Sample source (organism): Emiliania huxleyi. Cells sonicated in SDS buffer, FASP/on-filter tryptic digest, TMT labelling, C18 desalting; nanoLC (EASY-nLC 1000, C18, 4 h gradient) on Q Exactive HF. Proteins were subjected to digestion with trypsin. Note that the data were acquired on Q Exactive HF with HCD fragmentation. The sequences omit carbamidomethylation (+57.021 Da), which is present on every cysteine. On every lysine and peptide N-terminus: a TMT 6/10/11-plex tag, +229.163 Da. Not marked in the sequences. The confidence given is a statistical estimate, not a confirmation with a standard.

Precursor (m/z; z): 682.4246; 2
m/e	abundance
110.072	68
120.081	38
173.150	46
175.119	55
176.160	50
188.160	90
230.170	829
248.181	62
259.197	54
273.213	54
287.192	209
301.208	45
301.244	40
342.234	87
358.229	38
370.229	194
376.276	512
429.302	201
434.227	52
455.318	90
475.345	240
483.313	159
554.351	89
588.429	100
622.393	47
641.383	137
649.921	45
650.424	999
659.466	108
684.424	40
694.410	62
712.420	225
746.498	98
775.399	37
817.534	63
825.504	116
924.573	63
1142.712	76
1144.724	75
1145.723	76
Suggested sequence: GM[Oxidation]IASAIVK
Match confidence: 99%
Alternative assignments: nothing close
Chemical formula: C55[13C]8H112N12[15N]2O16S; Theoretical neutral mass: 1362.8311 Da; Matched intensity: 75%; Backbone bonds with an ion: 8 of 8; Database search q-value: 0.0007; From protein: Uncharacterized protein (EMIHUDRAFT_106019, R1BFX6); Protein positions: 113-121; Organism: Emiliania huxleyi; Precursor neutral mass: 1362.835 Da; Residues the ladder does not order: none
Fragment annotation: 650.424 precursor-CH4SO++ | 230.170 cleaved tag | 376.276 y1 | 475.345 y2 | 712.420 b6-CH4SO | 287.192 b1 | 370.229 b2-CH4SO | 483.313 b3-CH4SO | 641.383 b5-CH4SO | 825.504 b7-CH4SO | 659.466 y4 | 588.429 y3 | 746.498 y5 | 554.351 b4-CH4SO | 924.573 b8-CH4SO | 817.534 y6 | 259.197 a1 | 434.227 b2